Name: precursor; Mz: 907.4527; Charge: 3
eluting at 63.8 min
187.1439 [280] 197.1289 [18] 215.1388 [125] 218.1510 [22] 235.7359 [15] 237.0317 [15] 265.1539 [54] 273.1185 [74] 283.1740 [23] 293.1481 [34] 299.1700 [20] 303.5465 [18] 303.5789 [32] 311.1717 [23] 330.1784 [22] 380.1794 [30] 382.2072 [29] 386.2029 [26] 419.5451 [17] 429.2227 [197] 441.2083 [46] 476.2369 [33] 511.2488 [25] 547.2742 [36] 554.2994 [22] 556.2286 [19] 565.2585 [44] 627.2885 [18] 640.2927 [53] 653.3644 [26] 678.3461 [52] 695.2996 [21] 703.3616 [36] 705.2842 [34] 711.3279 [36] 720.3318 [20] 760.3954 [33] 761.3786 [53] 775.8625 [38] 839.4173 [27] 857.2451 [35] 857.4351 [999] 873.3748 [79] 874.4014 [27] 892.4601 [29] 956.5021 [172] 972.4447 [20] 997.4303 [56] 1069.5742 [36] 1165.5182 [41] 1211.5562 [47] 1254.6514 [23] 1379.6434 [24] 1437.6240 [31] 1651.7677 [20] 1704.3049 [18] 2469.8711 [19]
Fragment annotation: 857.4351 is y9+, 187.1439 is a2+, 429.2227 is y9++, 956.5021 is y10+, 215.1388 is b2+, 273.1185 is internal SGQ, 1211.5562 is b11+, 441.2083 is internal PASGQ, 1069.5742 is y11+, 547.2742 is y5+, 703.3616 is y7+, 760.3954 is y8+, 476.2369 is y4+, 382.2072 is internal PGGVA, 839.4173 is y9-H2O+, 386.2029 is internal ISGQ, 511.2488 is internal PGGVAE, 1379.6434 is b13+, 1254.6514 is y13+, 311.1717 is internal VPGG, 218.1510 is y2+, 1651.7677 is b16+, 299.1700 is internal GQL, 197.1289 is b2-H2O+
What it could be:
#1 TIYISGQLGM[Dioxidation]DPASGQLVPGGVAEEAK, very low

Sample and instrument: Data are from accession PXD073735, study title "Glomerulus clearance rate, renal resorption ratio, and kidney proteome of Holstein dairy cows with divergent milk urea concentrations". Sampled organism(s): Bos taurus. Peptides were produced with trypsin as the protease. Tandem mass spectra were obtained on Q Exactive HF.